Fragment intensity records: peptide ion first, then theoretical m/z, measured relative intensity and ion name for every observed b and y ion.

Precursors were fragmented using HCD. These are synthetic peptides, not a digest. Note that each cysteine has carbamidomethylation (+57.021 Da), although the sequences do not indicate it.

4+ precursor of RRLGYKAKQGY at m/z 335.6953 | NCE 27
566.293; 19 (y5)
495.256; 21 (y4)
487.306; 32 (b8++)
423.259; 6 (b7++)
387.740; 45 (b6++)
386.900; 100 (b10+++)
367.893; 47 (b9+++)
367.161; 7 (y3)
325.207; 26 (b8+++)
323.693; 28 (b5++)
282.508; 21 (b7+++)
258.829; 7 (b6+++)
242.161; 12 (b4++)
239.103; 11 (y2)
182.081; 50 (y1)
157.108; 4 (b2++)

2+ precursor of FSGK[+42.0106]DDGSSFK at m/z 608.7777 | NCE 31
1069.480; 64 (y10)
982.448; 98 (y9)
925.426; 19 (y8)
836.342; 1 (b8)
755.321; 100 (y7)
640.294; 34 (y6)
577.262; 6 (b5)
535.243; 20 (y10++)
525.267; 35 (y5)
491.727; 10 (y9++)
468.245; 6 (y4)
463.217; 18 (y8++)
462.235; 5 (b4)
381.213; 14 (y3)
294.181; 12 (y2)
235.108; 28 (b2)
147.113; 11 (y1)

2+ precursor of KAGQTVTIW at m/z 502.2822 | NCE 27
799.467; 99 (b8)
686.383; 45 (b7)
585.336; 18 (b6)
486.267; 4 (b5)
419.229; 2 (y3)
385.219; 2 (b4)
343.695; 6 (b7++)
318.181; 23 (y2)
205.097; 100 (y1)

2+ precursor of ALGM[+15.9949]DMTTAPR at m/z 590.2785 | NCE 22
995.428; 35 (y9)
938.407; 6 (y8)
908.385; 6 (b9)
791.372; 50 (y7)
676.345; 27 (y6)
635.253; 10 (b6)
554.760; 19 (y10++)
545.304; 66 (y5)
504.212; 13 (b5)
498.218; 29 (y9++)
444.257; 44 (y4)
389.185; 31 (b4)
343.209; 44 (y3)
272.172; 100 (y2)
242.150; 30 (b3)
185.128; 80 (b2)
175.119; 9 (y1)

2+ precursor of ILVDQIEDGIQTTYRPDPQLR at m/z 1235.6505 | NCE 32
1957.987; 20 (b17)
1015.519; 9 (y17++)
926.483; 2 (b8)
830.426; 2 (y14++)
772.913; 36 (y13++)
725.394; 3 (y6)
569.329; 1 (b5)
513.314; 100 (y4)
288.203; 1 (y2)
227.175; 2 (b2)
175.119; 5 (y1)

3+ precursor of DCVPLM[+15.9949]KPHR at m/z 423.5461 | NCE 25
797.445; 2 (y6)
684.361; 3 (y5)
537.326; 3 (y4)
497.287; 38 (y8++)
447.753; 100 (y7++)
409.231; 8 (y3)
399.226; 4 (y6++)
375.133; 2 (b3)
342.684; 3 (y5++)
276.065; 25 (b2)
175.119; 3 (y1)

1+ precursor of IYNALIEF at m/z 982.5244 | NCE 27
817.445; 4 (b7)
688.403; 15 (b6)
575.319; 74 (b5)
521.297; 1 (y4)
462.235; 100 (b4)
408.213; 2 (y3)
391.198; 33 (b3)
295.129; 6 (y2)
277.155; 8 (b2)

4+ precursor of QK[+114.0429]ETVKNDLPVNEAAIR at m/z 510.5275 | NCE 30
1170.611; 4 (b9)
869.484; 5 (y8)
772.431; 9 (y7)
740.891; 6 (b12++)
700.362; 12 (b5)
683.870; 9 (b11++)
673.363; 100 (y6)
670.370; 4 (y12++)
634.336; 12 (b10++)
585.809; 78 (b9++)
559.320; 45 (y5)
529.267; 46 (b8++)
430.277; 75 (y4)
371.204; 4 (b2)
359.240; 63 (y3)
353.181; 4 (b8+++)
337.185; 4 (y6++)
288.203; 21 (y2)
175.119; 26 (y1)

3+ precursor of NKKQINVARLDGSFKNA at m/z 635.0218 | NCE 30
850.484; 79 (b15++)
830.960; 59 (y15++)
786.436; 100 (b14++)
766.913; 34 (y14++)
712.902; 26 (b13++)
702.883; 15 (y13++)
669.386; 7 (b12++)
646.341; 10 (y12++)
640.875; 22 (b11++)
612.383; 5 (b5)
583.362; 4 (b10++)
499.299; 10 (b4)
479.261; 3 (y4)
371.240; 13 (b3)
332.193; 17 (y3)
243.145; 37 (b2)
240.134; 4 (y4++)
204.098; 52 (y2)

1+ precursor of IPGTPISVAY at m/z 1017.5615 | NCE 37
904.477; 2 (y9)
666.382; 3 (b7)
649.356; 8 (y6)
579.350; 5 (b6)
552.303; 1 (y5)
466.266; 42 (b5)
439.219; 2 (y4)
369.213; 51 (b4)
352.187; 2 (y3)
268.166; 20 (b3)
253.118; 31 (y2)
211.144; 100 (b2)
182.081; 12 (y1)

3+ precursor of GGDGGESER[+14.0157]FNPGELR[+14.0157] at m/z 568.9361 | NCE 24
1120.465; 8 (b11)
1006.422; 5 (b10)
846.447; 3 (y7)
795.879; 32 (y14++)
738.365; 100 (y13++)
709.855; 67 (y12++)
699.378; 5 (y6)
616.823; 98 (y10++)
585.336; 60 (y5)
573.307; 20 (y9++)
560.736; 21 (b11++)
508.785; 12 (y8++)
503.715; 2 (b10++)
488.283; 8 (y4)
473.163; 6 (b6)
430.181; 5 (b9++)
344.120; 5 (b5)
302.219; 8 (y2)
293.171; 31 (y5++)
287.099; 9 (b4)
230.077; 38 (b3)
115.050; 12 (b2)

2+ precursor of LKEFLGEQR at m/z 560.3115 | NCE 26
878.437; 100 (y7)
749.394; 33 (y6)
631.381; 11 (b5)
602.326; 19 (y5)
518.297; 7 (b4)
503.769; 37 (y8++)
489.242; 33 (y4)
371.229; 15 (b3)
303.178; 11 (y2)
242.186; 33 (b2)

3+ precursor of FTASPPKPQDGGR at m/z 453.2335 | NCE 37
1038.533; 1 (y10)
951.501; 8 (y9)
854.448; 62 (y8)
757.395; 13 (y7)
629.300; 100 (y6)
532.247; 5 (y5)
519.770; 4 (y10++)
476.254; 73 (y9++)
427.728; 18 (y8++)
404.189; 6 (y4)
379.201; 10 (y7++)
315.154; 10 (y6++)
289.162; 37 (y3)
249.123; 10 (b2)
175.119; 5 (y1)

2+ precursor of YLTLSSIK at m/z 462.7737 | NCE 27
761.477; 19 (y7)
648.393; 100 (y6)
547.345; 11 (y5)
434.261; 10 (y4)
378.202; 3 (b3)
347.229; 3 (y3)
277.155; 18 (b2)
260.197; 2 (y2)
147.113; 4 (y1)